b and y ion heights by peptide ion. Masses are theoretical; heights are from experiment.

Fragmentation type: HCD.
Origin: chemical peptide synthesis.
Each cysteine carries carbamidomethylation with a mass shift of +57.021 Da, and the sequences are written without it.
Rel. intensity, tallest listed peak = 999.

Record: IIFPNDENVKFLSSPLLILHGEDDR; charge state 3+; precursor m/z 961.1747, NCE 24
175.119 224 y1
227.175 999 b2
290.146 452 y2
364.652 97 y6²⁺
374.244 255 b3
477.736 43 y8²⁺
534.278 80 y9²⁺
591.237 320 y5
639.346 112 y11²⁺
728.296 353 y6
829.409 49 b7
841.380 292 y7
856.454 158 y15²⁺
907.988 119 b16²⁺
920.502 83 y16²⁺
943.452 207 b8
954.464 278 y8
964.530 84 b17²⁺
1042.520 86 b9
1067.548 98 y9
1091.579 104 y19²⁺
1254.640 648 y22²⁺
1277.685 185 y11
1296.689 134 b23²⁺
1328.174 341 y23²⁺
1364.717 58 y12
1430.768 52 b12

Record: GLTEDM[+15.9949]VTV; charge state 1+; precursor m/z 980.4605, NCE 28
465.238 288 y4
516.230 286 b5
580.265 112 y5
663.265 535 b6
709.307 95 y6
762.334 999 b7
810.355 164 y7
863.382 403 b8

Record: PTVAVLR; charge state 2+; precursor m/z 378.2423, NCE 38
175.119 731 y1
199.108 278 b2
288.203 102 y2
298.176 33 b3
369.213 27 b4
387.271 146 y3
458.309 670 y4
557.377 825 y5
658.425 999 y6

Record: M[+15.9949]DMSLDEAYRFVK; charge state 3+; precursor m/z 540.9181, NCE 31
147.113 504 y1
197.128 44 y3²⁺
263.070 321 b2
392.229 54 y6²⁺
394.110 155 b3
456.751 349 y7²⁺
514.264 478 y8²⁺
549.351 50 y4
570.806 398 y9²⁺
614.322 999 y10²⁺
679.842 409 y11²⁺
712.414 227 y5
737.356 363 y12²⁺
783.451 251 y6
912.494 132 y7
1027.521 257 y8

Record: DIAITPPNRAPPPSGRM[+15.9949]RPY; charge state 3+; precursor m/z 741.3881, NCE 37
182.081 29 y1
229.118 881 b2
279.134 107 y2
300.155 999 b3
413.239 82 b4
435.235 82 y3
490.243 28 y8²⁺
514.287 67 b5
525.291 17 b10²⁺
587.295 15 y10²⁺
611.340 14 b6
700.864 17 y12²⁺
708.393 15 b7
714.386 79 b14²⁺
757.886 30 y13²⁺
806.412 103 y14²⁺
820.947 18 b16²⁺
854.939 69 y15²⁺
905.462 31 y16²⁺
962.005 16 y17²⁺
978.537 20 b9
997.523 18 y18²⁺
1049.574 47 b10

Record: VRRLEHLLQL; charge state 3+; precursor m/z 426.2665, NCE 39
132.102 144 y1
206.643 18 b3²⁺
256.177 9 b2
260.160 11 y2
263.185 13 b4²⁺
327.706 444 b5²⁺
396.235 999 b6²⁺
412.278 21 b3
452.777 410 b7²⁺
509.319 95 b8²⁺
525.362 20 b4
573.349 20 b9²⁺
654.405 93 b5
791.464 101 b6
904.548 13 b7

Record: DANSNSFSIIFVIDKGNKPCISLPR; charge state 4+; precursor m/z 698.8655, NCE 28
175.119 77 y1
187.071 661 b2
301.114 288 b3
388.146 162 b4
421.731 164 y7²⁺
423.908 100 y11³⁺
571.311 173 y10²⁺
581.991 126 y15³⁺
619.685 211 y16³⁺
635.358 136 y11²⁺
657.380 185 y17³⁺
683.353 95 b19³⁺
686.391 813 y18³⁺
692.872 183 y12²⁺
735.414 985 y19³⁺
749.414 329 y13²⁺
764.424 999 y20³⁺
798.948 282 y14²⁺
802.438 616 y21³⁺
831.449 652 y22³⁺
842.455 367 y7
869.464 320 y23³⁺
872.482 458 y15²⁺
929.024 481 y16²⁺
985.566 179 y17²⁺
1029.082 423 y18²⁺
1102.617 136 y19²⁺

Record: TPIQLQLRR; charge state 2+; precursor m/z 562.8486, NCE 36
175.119 839 y1
199.108 317 b2
312.192 127 b3
331.220 53 y2
343.227 24 y5²⁺
407.256 129 y6²⁺
440.250 145 b4
444.304 66 y3
463.798 186 y7²⁺
512.325 999 y8²⁺
572.363 119 y4
681.393 17 b6
685.447 167 y5
813.505 236 y6
926.589 108 y7
950.578 168 b8